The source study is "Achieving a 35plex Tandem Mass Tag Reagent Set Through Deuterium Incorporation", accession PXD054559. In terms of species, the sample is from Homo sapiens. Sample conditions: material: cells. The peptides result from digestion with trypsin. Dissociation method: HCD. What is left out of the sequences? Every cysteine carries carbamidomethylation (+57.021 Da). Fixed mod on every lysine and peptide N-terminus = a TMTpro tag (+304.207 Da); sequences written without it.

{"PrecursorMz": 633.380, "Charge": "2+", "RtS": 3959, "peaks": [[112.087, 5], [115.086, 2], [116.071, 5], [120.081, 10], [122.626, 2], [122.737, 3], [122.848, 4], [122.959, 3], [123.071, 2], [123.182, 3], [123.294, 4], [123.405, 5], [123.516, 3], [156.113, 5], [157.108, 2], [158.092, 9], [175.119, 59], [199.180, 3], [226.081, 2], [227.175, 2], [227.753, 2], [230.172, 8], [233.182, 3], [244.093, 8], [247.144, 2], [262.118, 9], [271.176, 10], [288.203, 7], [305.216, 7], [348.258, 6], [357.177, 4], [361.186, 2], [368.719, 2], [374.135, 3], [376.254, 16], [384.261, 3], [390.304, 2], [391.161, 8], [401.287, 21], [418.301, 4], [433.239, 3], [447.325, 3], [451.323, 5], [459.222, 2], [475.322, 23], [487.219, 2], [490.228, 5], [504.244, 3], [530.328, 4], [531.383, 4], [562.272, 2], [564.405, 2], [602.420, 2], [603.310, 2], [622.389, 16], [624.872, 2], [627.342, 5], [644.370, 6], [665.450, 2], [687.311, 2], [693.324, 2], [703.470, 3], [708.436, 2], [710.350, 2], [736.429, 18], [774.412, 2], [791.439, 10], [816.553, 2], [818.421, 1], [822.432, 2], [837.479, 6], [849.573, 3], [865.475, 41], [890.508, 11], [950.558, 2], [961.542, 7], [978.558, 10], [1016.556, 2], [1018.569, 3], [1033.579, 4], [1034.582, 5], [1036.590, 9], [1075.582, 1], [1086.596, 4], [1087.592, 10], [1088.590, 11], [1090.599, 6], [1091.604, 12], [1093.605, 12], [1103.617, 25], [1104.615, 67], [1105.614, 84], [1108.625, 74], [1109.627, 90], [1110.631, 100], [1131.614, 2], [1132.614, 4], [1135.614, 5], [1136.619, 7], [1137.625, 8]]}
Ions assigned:
y1 175.119
y2 288.203
y3 401.287
y4 530.328
y5 644.370
y6 791.439
y7 890.508
b1 376.254
b2 475.322
b3 622.389
b4 736.429
b5 865.475
b6 978.558
y1-H2O 157.108
y1-NH3 158.092
y2-NH3 271.176
y3-NH3 384.261
y5-NH3 627.342
y6-NH3 774.412
b6-NH3 961.542
a1 348.258
a2 447.325
a4 708.436
a5 837.479
a6 950.558
prec-NH3^2 624.872
internal-NEI 357.177
internal-VFN 361.186
internal-FNE 391.161
internal-VFNE 490.228
internal-FNEI 504.244
immonium R-NH3 112.087
immonium F 120.081
whole tag 305.216
Top hit: AVFNEILR (prob. 0.99)
PTMs: only the fixed ones | Backbone bonds with an ion: 7 of 7 | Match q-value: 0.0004 | Protein match: HCLS1-binding protein 3 (HS1BP3, Q53T59) | Species: Homo sapiens | Observed mass: 1264.745 Da